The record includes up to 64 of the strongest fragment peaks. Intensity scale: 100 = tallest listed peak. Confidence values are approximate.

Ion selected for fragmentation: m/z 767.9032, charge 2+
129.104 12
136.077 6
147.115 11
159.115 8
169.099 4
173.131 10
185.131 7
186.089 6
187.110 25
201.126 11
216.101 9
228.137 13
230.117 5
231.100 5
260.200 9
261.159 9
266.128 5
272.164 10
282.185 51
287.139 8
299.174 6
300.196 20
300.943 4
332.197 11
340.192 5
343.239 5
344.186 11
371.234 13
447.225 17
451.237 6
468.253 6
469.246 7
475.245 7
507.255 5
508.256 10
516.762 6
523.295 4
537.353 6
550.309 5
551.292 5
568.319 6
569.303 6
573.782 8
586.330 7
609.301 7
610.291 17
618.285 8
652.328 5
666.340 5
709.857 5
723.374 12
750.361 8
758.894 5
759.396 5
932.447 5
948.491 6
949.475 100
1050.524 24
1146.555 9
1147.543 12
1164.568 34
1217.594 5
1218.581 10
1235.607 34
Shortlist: {"VSIANTPELYN[Deamidated]ANK": "very high, 98%"}
Modified residues: deamidation on N11; Share of listed intensity explained: 83%; Backbone bonds with an ion: 11 of 13; Neutral mass: 1533.792 Da
Assigned peaks: 147.115 is y1, 261.159 is y2, 332.197 is y3, 447.225 is y4, 610.291 is y5, 723.374 is y6, 949.475 is y8, 475.245 is y8^2+, 1050.524 is y9, 1164.568 is y10, 1235.607 is y11, 187.110 is b2, 300.196 is b3, 371.234 is b4, 586.330 is b6, 129.104 is y1-H2O, 932.447 is y8-NH3, 516.762 is y9-H2O^2+, 1146.555 is y10-H2O, 1147.543 is y10-NH3, 573.782 is y10-H2O^2+, 1217.594 is y11-H2O, 1218.581 is y11-NH3, 609.301 is y11-H2O^2+, 666.340 is y12-NH3^2+, 709.857 is y13-NH3^2+, 169.099 is b2-H2O, 282.185 is b3-H2O, 468.253 is b5-NH3, 568.319 is b6-H2O, 569.303 is b6-NH3, 159.115 is a2, 343.239 is a4, 758.894 is precursor-H2O^2+, 173.131 is int(SI-CO), 185.131 is int(IA), 186.089 is int(AN), 201.126 is int(SI), 216.101 is int(NT), 272.164 is int(SIA), 287.139 is int(ANT), 299.174 is int(IAN), 340.192 is int(PEL), 618.285 is int(PELYN[Deamidated]), 136.077 is immonium Y, 759.396 is precursor-H2O^2+ isotope

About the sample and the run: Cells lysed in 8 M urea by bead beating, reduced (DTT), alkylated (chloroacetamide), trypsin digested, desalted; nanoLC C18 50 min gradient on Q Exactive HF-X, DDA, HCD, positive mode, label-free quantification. Sample details: material: bacterial cells; medium: meat simulation medium; time: exponential growth phase. Proteolysis was carried out with trypsin. Setup: Q Exactive HF-X, HCD.